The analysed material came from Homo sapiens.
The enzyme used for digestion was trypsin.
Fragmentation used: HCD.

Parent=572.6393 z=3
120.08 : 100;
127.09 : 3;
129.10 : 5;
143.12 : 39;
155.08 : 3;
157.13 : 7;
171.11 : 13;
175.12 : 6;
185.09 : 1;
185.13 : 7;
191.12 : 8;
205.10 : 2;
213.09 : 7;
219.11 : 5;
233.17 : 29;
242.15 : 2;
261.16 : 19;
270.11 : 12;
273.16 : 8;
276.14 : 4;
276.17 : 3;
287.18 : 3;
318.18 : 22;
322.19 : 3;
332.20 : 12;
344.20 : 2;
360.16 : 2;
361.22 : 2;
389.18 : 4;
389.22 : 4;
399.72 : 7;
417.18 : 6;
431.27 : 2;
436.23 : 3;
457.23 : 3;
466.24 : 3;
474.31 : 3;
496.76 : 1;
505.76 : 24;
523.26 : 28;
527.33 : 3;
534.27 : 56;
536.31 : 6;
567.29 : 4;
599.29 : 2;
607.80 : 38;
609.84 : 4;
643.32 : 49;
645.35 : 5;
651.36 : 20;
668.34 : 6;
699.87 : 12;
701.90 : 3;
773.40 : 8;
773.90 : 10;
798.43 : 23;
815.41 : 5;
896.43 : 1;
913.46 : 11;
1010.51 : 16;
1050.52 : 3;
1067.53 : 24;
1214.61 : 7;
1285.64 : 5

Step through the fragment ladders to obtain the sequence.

For precursor m/z 572.6393 and charge 3+: neutral mass 1714.896 Da.

Reading the y ions from the C-terminus, with water plus a proton (19.018) as the start:
y1 175.12: +156.10 = R
y2 322.19: +147.07 = F
y3 436.23: +114.04 = N
y4 523.26: +87.03 = S
y5 651.36: +128.10 = K
y6 798.43: +147.07 = F
y7 913.46: +115.03 = D
y8 1010.51: +97.05 = P
y9 1067.53: +57.02 = G
y10 1214.61: +147.08 = F
y11 1285.64: +71.03 = A
Intact peptide (MH+) less the final y ion: 430.26 = unidentified residues

Beginning at a proton (1.007), read the b ions from the N-terminus:
b2 171.11: +170.10 = possibly A + V, or G + L/I
b3 318.18: +147.07 = F
b4 431.27: +113.09 = L/I

The steps fix (170.10 Da)FLAFGPDFKSNFR, where a mass stands for residues that they leave open. Read L as L or I.

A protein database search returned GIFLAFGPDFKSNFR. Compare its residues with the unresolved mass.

Gap 170.10 -> GI (170.106)
Total: 1714.883 Da calculated, 1714.896 Da from the precursor.

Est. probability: 0.99
Fragment matches: F immonium (120.08) | int(GP-CO) (127.09) | a2 (143.12) | int(GP) (155.08) | int(LA-CO) (157.13) | b2 (171.11) | y1 (175.12) | int(PD-CO) (185.09) | int(LA) (185.13) | int(AF-CO) (191.12) | int(FG) (205.10) | int(PD) (213.09) | int(AF) (219.11) | int(IF-CO) (233.17) | int(IF) (261.16) | int(GPD) (270.11) | int(AFG) (276.14) | int(FK) (276.17) | b3 (318.18) | y2 (322.19) | int(FLA) (332.20) | int(PDF) (360.16) | int(LAFG) (389.22) | y6++ (399.72) | int(FGPD) (417.18) | b4 (431.27) | y3 (436.23) | y7++ (457.23) | y8-H2O++ (496.76) | y8++ (505.76) | y4 (523.26) | y9++ (534.27) | y10-NH3++ (599.29) | y10++ (607.80) | y11++ (643.32) | y5 (651.36) | y12++ (699.87) | y13++ (773.40) | y13++ M+1 (773.90) | y6 (798.43) | y7-NH3 (896.43) | y7 (913.46) | y8 (1010.51) | y9 (1067.53) | y10 (1214.61) | y11 (1285.64)